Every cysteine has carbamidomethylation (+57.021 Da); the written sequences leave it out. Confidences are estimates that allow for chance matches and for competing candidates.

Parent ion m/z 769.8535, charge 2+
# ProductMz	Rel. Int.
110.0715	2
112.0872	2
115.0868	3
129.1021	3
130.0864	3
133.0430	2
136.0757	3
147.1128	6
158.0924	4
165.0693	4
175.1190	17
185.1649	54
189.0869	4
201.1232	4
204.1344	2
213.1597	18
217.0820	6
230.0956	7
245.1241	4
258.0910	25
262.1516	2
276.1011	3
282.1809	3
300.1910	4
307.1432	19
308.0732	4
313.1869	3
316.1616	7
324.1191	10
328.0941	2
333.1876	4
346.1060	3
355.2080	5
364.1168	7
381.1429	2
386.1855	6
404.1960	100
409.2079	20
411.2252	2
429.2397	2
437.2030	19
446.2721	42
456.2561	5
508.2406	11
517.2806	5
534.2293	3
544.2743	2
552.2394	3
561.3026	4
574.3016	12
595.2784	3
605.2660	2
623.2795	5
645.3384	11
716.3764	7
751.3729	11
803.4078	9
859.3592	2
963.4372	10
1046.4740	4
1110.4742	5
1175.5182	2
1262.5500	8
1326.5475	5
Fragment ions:
- 147.1128: y(1) +K
- 307.1432: y(2) +C
- 404.1960: y(3) +P
- 517.2806: y(4) +L
- 574.3016: y(5) +G
- 645.3384: y(6) +A
- 716.3764: y(7) +A
- 803.4078: y(8) +S
- 963.4372: y(9) +C
- 1110.4742: y(10) +M[Oxidation]
- 1326.5475: y(12) +SE
- 213.1597: b(2) +VI
- 300.1910: b(3) +S
- 129.1021: y(1)-H2O
- 130.0864: y(1)-NH3
- 386.1855: y(3)-H2O
- 1046.4740: y(10)-CH4SO
- 1175.5182: y(11)-CH4SO
- 1262.5500: y(12)-CH4SO
- 282.1809: b(3)-H2O
- 411.2252: b(4)-H2O
- 185.1649: a(2)
- 189.0869: internal SE-CO
- 201.1232: internal IS
- 217.0820: internal SE
- 230.0956: internal PC-CO
- 258.0910: internal PC
- 308.0732: internal M[Oxidation]C
- 313.1869: internal AAGL
- 346.1060: internal SEM[Oxidation]-H2O
- 364.1168: internal SEM[Oxidation]
- 133.0430: imm. C(cam)
Candidate: VISEM[Oxidation]CSAAGLPCK (confidence 99%)
Modifications: oxidation on M5
Formula: C62H107N17O22S3
Calculated mass: 1537.6939 Da
Mass error: -0.9 ppm
Share of listed intensity explained: 63%
Bonds covered: 12 of 13
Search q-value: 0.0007
Observed mass: 1537.692 Da
Order taken from the database: V1-I2

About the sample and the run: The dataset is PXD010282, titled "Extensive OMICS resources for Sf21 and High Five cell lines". Species in the dataset: Spodoptera frugiperda and Trichoplusia ni. Conditions of this sample: strain: Sf21; material: cells; extract: tryptic peptides, high pH reversed-phase prefractionated; method: MaxQuant Andromeda peak list, HCD FTMS. Protease used: trypsin. Charge deconvolution was applied to those fragments whose charge was readable.